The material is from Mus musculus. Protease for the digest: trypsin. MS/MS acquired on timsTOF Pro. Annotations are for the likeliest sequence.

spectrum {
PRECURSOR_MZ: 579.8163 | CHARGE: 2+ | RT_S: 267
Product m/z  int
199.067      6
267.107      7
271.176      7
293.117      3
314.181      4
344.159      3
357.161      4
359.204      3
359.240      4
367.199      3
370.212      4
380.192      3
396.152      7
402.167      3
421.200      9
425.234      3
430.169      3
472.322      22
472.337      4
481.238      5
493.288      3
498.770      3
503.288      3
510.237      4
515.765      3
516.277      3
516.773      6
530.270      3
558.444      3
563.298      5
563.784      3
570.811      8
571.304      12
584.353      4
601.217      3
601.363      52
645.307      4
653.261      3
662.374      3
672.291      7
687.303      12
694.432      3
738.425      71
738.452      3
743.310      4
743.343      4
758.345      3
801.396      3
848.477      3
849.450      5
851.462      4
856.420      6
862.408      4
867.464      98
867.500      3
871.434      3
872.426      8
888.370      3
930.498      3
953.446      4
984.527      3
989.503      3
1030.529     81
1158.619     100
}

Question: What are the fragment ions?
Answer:
y(3) +ALR	359.24
y(4) +L	472.32
y(5) +E	601.36
y(6) +H	738.43
y(7) +E	867.46
y(8) +Y	1030.53
y(8)^2+	515.77
b(3) +KYE	421.20
b(5) +HE	687.30
b(5)^2+	344.16
b(7) +LA	871.43
b(8) +L	984.53
y(2)-NH3	271.18
y(7)-H2O	849.45
y(7)-H2O^2+	425.23
precursor-H2O^2+	570.81
precursor-NH3^2+	571.30
precursor	1158.62
int(EH)	267.11
int(HEL)	380.19
int(EHE)	396.15
int(YEH)	430.17

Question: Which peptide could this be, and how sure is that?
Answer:
1) KYEHELALR - confident, 99%

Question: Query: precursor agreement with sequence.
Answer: Compared with the calculated m/z (579.8169), the error amounts to -1.1 ppm.

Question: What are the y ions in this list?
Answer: y3, y4, y5, y6, y7 and y8.

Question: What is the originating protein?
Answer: Keratin, type I cytoskeletal 16 (KRT16, P08779, Homo sapiens), residues 205 to 213.